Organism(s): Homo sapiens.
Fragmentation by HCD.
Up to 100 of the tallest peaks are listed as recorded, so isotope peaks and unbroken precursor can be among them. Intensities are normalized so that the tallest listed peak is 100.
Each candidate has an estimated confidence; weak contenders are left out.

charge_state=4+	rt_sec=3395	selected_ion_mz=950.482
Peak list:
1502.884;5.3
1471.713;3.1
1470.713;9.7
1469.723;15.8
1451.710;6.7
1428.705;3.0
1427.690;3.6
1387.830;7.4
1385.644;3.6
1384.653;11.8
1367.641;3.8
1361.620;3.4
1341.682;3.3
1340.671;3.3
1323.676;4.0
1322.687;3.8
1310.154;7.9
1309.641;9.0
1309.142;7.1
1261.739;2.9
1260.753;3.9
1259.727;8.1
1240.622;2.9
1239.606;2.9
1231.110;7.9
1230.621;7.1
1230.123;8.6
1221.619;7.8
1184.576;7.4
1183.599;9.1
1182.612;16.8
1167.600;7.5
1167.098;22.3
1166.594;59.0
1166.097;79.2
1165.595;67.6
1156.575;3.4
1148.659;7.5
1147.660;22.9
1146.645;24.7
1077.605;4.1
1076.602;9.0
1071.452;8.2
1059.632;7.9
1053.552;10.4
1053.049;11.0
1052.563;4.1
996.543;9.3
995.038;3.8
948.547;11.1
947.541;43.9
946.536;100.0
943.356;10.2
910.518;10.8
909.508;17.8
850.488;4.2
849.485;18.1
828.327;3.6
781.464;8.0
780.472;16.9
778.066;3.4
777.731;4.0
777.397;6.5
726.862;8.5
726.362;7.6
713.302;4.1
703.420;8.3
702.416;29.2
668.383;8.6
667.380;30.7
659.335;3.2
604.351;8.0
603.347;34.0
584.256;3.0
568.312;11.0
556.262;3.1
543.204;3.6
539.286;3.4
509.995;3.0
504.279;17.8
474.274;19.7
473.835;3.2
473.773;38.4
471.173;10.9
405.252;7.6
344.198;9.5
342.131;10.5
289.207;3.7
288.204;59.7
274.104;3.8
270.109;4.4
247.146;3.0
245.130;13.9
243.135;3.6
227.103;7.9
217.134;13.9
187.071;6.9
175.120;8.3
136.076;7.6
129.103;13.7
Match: KLYYVLESGEGTEPEDELEDDKISLPFVVTDLR - 99%
Intensity explained: 83%; Bonds covered: 24 of 32; Taxon: Homo sapiens; Neutral mass: 3797.899 Da
Peaks accounted for: 946.54 is y8+, 1166.10 is y20++ isotope, 1165.60 is y20++, 288.20 is y2+, 1166.59 is y20++ 2nd isotope, 947.54 is y8+ isotope, 473.77 is y8++, 603.35 is y5+, 667.38 is b5+, 702.42 is y6+, 1146.65 is y10+, 1167.10 is y20++ 3rd isotope, 474.27 is y8++ isotope, 849.49 is y7+, 504.28 is y4+, 909.51 is b7+, 780.47 is b6+, 1182.61 is b10+, 1469.72 is b13+, 217.13 is internal PF-CO, 245.13 is internal PF, 948.55 is y8+ 2nd isotope, 568.31 is b4+, 471.17 is internal EPED, 910.52 is b7+ isotope, 342.13 is internal PED, 344.20 is internal PFV, 996.54 is b8+, 1309.64 is y23++ isotope, 1230.12 is y21++, 668.38 is b5+ isotope, 726.86 is b13-NH3++, 703.42 is y6+ isotope, 175.12 is y1+, 1259.73 is y11+, 604.35 is y5+ isotope, 1059.63 is y9+, 227.10 is internal EP, 1221.62 is b11-H2O+, 726.36 is b13-H2O++, 136.08 is immonium Y, 405.25 is b3+, 1387.83 is y12+, 1309.14 is y23++, 1230.62 is y21++ isotope, 187.07 is internal GE, 1451.71 is b13-H2O+, 777.40 is y20+++, 1502.88 is y13+, 850.49 is y7+ isotope, 1052.56 is y18++, 713.30 is internal PEDELE, 777.73 is y20+++ isotope, 1323.68 is b12-NH3+, 1322.69 is b12-H2O+, 274.10 is internal ESG, 995.04 is y17++, 289.21 is y2+ isotope, 243.14 is internal LE, 778.07 is y20+++ 2nd isotope, 1361.62 is b24-H2O++, 539.29 is internal LYYV, 1156.58 is y20-H2O++, 1340.67 is b12+, 1341.68 is b12+ isotope, 247.15 is internal FV, 584.26 is internal PEDEL, 1239.61 is b11+